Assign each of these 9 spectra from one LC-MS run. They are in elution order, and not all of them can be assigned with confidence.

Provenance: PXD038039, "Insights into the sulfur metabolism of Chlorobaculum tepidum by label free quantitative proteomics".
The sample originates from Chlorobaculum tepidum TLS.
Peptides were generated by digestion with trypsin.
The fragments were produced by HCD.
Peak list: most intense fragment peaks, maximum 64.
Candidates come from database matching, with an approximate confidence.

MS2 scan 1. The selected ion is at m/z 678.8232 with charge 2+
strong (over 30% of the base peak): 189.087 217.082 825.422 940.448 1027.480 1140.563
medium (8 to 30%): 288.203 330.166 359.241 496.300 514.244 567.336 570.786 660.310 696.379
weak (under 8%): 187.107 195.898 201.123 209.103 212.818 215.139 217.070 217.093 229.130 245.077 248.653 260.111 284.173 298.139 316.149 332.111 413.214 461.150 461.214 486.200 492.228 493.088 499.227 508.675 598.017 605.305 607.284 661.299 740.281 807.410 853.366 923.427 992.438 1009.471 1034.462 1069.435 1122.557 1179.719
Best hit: SELSDEEAHAIR
How sure: 99%
Chemical formula: C55H89N17O23; Monoisotopic mass: 1355.6317 Da; Share of listed intensity explained: 83%; Protein match: Small ribosomal subunit protein uS13 (rpsM, Q8KAJ5); Location: 45-56
Fragment annotation: {"a2": 189.087, "internal LS": 201.123, "internal AH": 209.103, "b2": 217.082, "internal DE": 245.077, "y2": 288.203, "internal LSD-H2O": 298.139, "internal LSD": 316.149, "b3": 330.166, "internal SDE": 332.111, "y3": 359.241, "y7^2": 413.214, "internal SDEE": 461.150, "y4": 496.300, "y9^2": 514.244, "y5": 567.336, "y10^2": 570.786, "y6": 696.379, "y7-H2O": 807.410, "y7": 825.422, "y8-NH3": 923.427, "y8": 940.448, "y9-H2O": 1009.471, "y9": 1027.480, "b10": 1069.435, "y10-H2O": 1122.557, "y10": 1140.563}

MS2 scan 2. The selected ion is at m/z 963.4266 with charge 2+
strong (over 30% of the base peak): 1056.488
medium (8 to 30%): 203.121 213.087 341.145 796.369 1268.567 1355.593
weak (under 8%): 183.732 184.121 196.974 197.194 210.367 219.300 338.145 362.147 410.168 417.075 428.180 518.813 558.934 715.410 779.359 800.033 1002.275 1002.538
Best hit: VMPDQSPDPYFQQW(diox)R
How sure: 35%
Fragment annotation: {"a2": 203.121, "internal PD": 213.087, "internal PDQ": 341.145, "internal PDQS": 428.180, "y5-NH3": 779.359, "y5": 796.369, "y7": 1056.488, "y9": 1268.567, "y10": 1355.593}

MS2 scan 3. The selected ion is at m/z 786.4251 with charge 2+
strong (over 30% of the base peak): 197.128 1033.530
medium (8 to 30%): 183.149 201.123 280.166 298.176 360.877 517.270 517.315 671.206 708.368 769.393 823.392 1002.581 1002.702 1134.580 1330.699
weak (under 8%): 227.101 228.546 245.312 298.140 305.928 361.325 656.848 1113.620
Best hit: AGLPVTPIN(deam)GAEYLR
How sure: 90%
Chemical formula: C71H114N18O22; Monoisotopic mass: 1570.8355 Da; Share of listed intensity explained: 71%; Protein match: 3-deoxy-D-manno-octulosonate 8-phosphate phosphatase (CT0087, Q8KG81); Location: 137-151
Fragment annotation: {"internal PV": 197.128, "internal VT": 201.123, "internal PVT-H2O": 280.166, "internal PVT": 298.176, "y9^2": 517.270, "y12-H2O^2": 656.848, "y6": 708.368, "y7": 823.392, "y9": 1033.530, "y10": 1134.580, "y12": 1330.699}

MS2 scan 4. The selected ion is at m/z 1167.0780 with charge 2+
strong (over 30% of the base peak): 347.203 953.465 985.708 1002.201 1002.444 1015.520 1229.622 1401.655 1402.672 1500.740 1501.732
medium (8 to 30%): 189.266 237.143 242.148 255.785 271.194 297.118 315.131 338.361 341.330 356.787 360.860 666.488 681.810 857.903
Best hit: LIQADQYVGDIYSINYETAR picked at isotope +1
How sure: 90%
Chemical formula: C104H158N26O35; Monoisotopic mass: 2331.1383 Da; Share of listed intensity explained: 35%; Protein match: Helicase HerA central domain-containing protein (CT1915, Q8KB74); Location: 26-45
Fragment annotation: {"internal QAD": 315.131, "y3": 347.203, "y8": 953.465, "y10": 1229.622, "y12": 1401.655, "y13": 1500.740, "y13 M+1": 1501.732}

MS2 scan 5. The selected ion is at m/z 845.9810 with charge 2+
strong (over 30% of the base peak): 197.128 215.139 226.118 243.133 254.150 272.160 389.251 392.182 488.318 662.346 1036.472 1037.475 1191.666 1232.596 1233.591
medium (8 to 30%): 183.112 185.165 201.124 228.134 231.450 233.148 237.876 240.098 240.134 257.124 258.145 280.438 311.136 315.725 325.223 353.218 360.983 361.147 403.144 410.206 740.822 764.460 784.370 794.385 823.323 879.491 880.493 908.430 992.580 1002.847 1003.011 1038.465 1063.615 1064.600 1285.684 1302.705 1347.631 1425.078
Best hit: IGTVQQAIDYIVNKK picked at isotope +1
How sure: 99%
Chemical formula: C76H128N20O23; Monoisotopic mass: 1688.9461 Da; Share of listed intensity explained: 29%; Protein match: Acyl carrier protein (acpP, Q8KAN9); Location: 65-79
Fragment annotation: {"internal GTV-H2O": 240.134, "b3-H2O": 254.150, "internal GTV": 258.145, "b3": 272.160, "b4-H2O": 353.218, "y3": 389.251, "internal IDY": 392.182, "y4": 488.318, "y6": 764.460, "y7": 879.491, "y7 M+1": 880.493, "y8": 992.580, "y9": 1063.615, "y10": 1191.666, "y11-NH3": 1302.705}

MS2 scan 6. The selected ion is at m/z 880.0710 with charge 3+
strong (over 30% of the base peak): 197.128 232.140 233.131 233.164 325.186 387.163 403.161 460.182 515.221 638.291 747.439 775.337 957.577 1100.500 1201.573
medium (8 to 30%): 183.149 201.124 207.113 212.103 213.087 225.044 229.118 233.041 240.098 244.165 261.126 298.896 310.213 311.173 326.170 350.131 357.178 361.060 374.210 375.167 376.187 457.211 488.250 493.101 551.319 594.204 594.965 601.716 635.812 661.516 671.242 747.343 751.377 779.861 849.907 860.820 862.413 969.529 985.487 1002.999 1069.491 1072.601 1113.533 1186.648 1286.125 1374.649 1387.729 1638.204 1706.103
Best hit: RDDQPYPLDYGGFSFQLYQDGR picked at isotope +1
How sure: 90%
Chemical formula: C119H165N31O38; Monoisotopic mass: 2636.1932 Da; Share of listed intensity explained: 27%; Protein match: Hydroxyneurosporene dehydrogenase (crtC, Q9F723); Location: 63-84
Fragment annotation: {"y2": 232.140, "internal PLD": 326.170, "internal YPL": 374.210, "y6^2": 376.187, "b3": 387.163, "y4-H2O": 457.211, "b4": 515.221, "y5": 638.291, "a6": 747.343, "y6": 751.377, "b6": 775.337, "y7-NH3": 862.413, "b9": 1100.500, "y9": 1113.533, "y12": 1374.649}

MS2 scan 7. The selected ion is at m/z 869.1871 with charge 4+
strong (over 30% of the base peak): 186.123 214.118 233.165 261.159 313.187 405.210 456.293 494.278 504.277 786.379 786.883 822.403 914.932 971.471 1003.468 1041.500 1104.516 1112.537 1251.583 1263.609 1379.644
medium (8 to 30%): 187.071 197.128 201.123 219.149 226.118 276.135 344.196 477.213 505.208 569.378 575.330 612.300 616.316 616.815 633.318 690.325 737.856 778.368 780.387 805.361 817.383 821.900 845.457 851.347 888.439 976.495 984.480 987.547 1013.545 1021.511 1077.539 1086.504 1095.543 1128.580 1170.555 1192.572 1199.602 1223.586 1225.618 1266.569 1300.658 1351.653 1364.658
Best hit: NVVFGEGNPQAGLFVIGEAPGADEDAQGRPFVGR picked at isotope +3
How sure: 90%
Chemical formula: C153H232N44O49; Monoisotopic mass: 3469.7015 Da; Share of listed intensity explained: 35%; Protein match: Type-4 uracil-DNA glycosylase (CT0206, Q8KFW4); Location: 46-79
Fragment annotation: {"a2": 186.123, "b2": 214.118, "internal APG": 226.118, "b3": 313.187, "internal PFV": 344.196, "y9^2": 494.278, "y5": 575.330, "y11^2": 616.316, "y11^2 M+1": 616.815, "y14^2": 737.856, "y15^2": 786.379, "y15^2 M+1": 786.883, "b8": 817.383, "y16^2": 821.900, "y16^2 M+1": 822.403, "y18^2": 914.932, "y19^2": 971.471, "y9": 987.547, "b12": 1170.555}

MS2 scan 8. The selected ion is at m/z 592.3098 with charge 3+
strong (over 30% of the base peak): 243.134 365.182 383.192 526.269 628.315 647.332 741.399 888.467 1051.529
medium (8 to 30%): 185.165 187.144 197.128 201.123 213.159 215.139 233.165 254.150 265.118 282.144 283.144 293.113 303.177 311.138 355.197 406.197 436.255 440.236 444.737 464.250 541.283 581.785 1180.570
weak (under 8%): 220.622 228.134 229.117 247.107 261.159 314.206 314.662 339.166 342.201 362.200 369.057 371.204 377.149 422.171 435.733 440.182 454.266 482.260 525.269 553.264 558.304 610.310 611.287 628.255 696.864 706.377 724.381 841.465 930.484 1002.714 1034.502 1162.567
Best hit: (pyro)-EGLTVLEYFISTHGAR
How sure: 75%
Fragment annotation: {"internal VL-CO": 185.165, "internal LT-CO": 187.144, "internal LT-H2O": 197.128, "internal TV": 201.123, "internal VL": 213.159, "internal LT": 215.139, "y4^2": 220.622, "internal FI-CO": 233.165, "internal LE": 243.134, "a3": 254.150, "internal FI": 261.159, "internal EY-CO": 265.118, "b3": 282.144, "internal YF-CO": 283.144, "internal EY": 293.113, "y3": 303.177, "internal YF": 311.138, "internal LTV": 314.206, "y6^2": 314.662, "internal VLE": 342.201, "a4": 355.197, "y7-H2O^2": 362.200, "b4-H2O": 365.182, "y7^2": 371.204, "b4": 383.192, "internal LEY": 406.197, "internal EYF-H2O": 422.171, "y8-H2O^2": 435.733, "internal EYF": 440.182, "y4": 440.236, "y8^2": 444.737, "a5": 454.266, "b5-H2O": 464.250, "b5": 482.260, "y9^2": 526.269, "y5": 541.283, "internal LEYF": 553.264, "y10-H2O^2": 581.785, "y6-H2O": 610.310, "y6-NH3": 611.287, "y6": 628.315, "y11^2": 647.332, "y12^2": 696.864, "b7-H2O": 706.377, "b7": 724.381, "y7": 741.399, "y8": 888.467, "y9": 1051.529, "y10-H2O": 1162.567, "y10": 1180.570}

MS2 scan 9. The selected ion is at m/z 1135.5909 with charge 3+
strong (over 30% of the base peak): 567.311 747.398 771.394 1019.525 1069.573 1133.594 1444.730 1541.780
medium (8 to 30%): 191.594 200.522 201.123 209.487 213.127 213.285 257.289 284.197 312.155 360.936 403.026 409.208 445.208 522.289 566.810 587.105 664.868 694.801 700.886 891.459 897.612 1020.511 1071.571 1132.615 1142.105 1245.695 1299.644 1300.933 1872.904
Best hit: DIIQNHGLQLLTAIAMEPPVDLSADSIRDEK picked at isotope +2
How sure: 90%
Chemical formula: C147H244N40O50S; Monoisotopic mass: 3401.7501 Da; Share of listed intensity explained: 71%; Protein match: Glucose-6-phosphate 1-dehydrogenase (zwf, Q8KBB6); Location: 246-276
Fragment annotation: {"a2": 201.123, "internal PVD": 312.155, "internal PPVD": 409.208, "internal PPVDL": 522.289, "b10^2": 566.810, "b10^2 M+1": 567.311, "b12-H2O^2": 664.868, "b13-NH3^2": 700.886, "y6": 747.398, "y14^2": 771.394, "b8": 891.459, "b9": 1019.525, "b20-NH3^2": 1069.573, "b10": 1132.615, "y10": 1133.594, "b11": 1245.695, "y13": 1444.730, "y14": 1541.780, "y17": 1872.904}